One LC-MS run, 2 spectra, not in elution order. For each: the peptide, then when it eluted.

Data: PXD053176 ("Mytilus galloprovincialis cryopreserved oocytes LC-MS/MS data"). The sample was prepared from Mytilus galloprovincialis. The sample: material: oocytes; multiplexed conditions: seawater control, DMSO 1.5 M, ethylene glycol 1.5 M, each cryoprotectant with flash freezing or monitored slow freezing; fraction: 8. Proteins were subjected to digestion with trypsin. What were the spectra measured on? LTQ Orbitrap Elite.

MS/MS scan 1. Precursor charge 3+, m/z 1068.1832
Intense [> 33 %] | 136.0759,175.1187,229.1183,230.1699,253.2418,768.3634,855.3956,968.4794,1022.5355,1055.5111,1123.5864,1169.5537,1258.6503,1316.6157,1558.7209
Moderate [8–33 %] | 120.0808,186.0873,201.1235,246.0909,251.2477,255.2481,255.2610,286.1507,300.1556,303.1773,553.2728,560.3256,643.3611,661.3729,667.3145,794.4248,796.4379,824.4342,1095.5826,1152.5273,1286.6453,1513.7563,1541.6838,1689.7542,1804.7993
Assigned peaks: y(1) +R 175.12; y(2) +Q 303.18; y(4) +SY 553.27; y(5) +N 667.31; y(6) +T 768.36; y(7) +S 855.40; y(8) +L 968.48; y(9) +S 1055.51; y(10) +N 1169.55; y(11) +F 1316.62; y(14) +GGQ 1558.72; y(15) +M 1689.75; b(2) +LD 229.12; b(3) +A 300.16; b(7) 1022.54; b(8) +T 1123.59; b(9) +Y 1286.65; y(2)-NH3 286.15; y(10)-NH3 1152.53; y(14)-NH3 1541.68; a(2) 201.12; a(8) 1095.58; a(9) 1258.65; GQ internal 186.09; NM internal 246.09; SK[+229.1629]D internal 560.33; SK[+229.1629]DT internal 661.37; imm. F 120.08; imm. Y 136.08; intact tag 230.17
Putative peptide: LDAYSK[+229.1629]DTYINMGGQFNSLSTNSYQR - almost certain, 99%
RT: 130.4 min

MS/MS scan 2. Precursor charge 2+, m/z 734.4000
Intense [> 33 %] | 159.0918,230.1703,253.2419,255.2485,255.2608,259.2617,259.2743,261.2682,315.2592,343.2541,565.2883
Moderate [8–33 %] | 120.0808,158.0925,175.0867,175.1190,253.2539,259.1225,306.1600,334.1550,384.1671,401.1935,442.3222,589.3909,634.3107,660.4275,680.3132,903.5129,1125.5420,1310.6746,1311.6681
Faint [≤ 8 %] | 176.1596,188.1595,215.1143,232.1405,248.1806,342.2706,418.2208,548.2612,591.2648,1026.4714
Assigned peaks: y(1) +R 175.12; y(2) +G 232.14; y(3) +W 418.22; y(4) +F 565.29; y(5) +N[+0.9840] 680.31; y(9) 1026.47; y(10) +V 1125.54; b(1) +[+229.1629]-I 343.25; b(2) +V 442.32; b(3) +F 589.39; b(4) +A 660.43; b(7) +AGN[+0.9840] 903.51; y(1)-NH3 158.09; y(2)-NH3 215.11; y(3)-NH3 401.19; y(4)-NH3 548.26; a(1) 315.26; FW-CO internal 306.16; FW internal 334.16; imm. F 120.08; imm. W 159.09; intact tag 230.17
Putative peptide: [+229.1629]-IVFAAGN[+0.9840]FWGR - almost certain, 99%
RT: 170.4 min